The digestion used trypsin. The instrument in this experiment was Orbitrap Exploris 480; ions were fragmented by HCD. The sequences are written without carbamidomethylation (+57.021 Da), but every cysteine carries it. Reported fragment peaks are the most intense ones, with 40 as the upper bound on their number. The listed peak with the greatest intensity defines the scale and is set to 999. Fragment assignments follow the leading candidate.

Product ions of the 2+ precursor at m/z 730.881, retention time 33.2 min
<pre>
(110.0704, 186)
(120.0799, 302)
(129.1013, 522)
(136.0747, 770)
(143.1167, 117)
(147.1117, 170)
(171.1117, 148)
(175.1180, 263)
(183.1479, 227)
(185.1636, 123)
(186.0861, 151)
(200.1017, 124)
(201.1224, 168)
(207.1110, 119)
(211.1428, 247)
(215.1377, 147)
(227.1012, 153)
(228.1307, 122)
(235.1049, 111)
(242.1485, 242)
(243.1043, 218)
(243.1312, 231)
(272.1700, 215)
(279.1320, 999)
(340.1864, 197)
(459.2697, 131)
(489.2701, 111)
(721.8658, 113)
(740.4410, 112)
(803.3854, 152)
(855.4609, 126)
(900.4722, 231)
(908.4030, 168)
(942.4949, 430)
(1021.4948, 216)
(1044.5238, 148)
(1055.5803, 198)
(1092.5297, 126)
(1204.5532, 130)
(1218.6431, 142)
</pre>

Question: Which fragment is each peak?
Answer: imm Y = 136.0747 | y1 = 175.1180 | b2 = 243.1043 | y2 = 272.1700 | precursor-H2O²⁺ = 721.8658 | y6 = 740.4410 | y7 = 855.4609 | y8 = 942.4949 | y9 = 1055.5803 | y10 = 1218.6431

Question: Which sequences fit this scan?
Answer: QNYLSDQIQVPR
Assignment confidence: 99%
Close rivals: none

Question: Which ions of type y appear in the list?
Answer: y1, y2, y6, y7, y8, y9 and y10.

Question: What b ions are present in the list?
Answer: b2.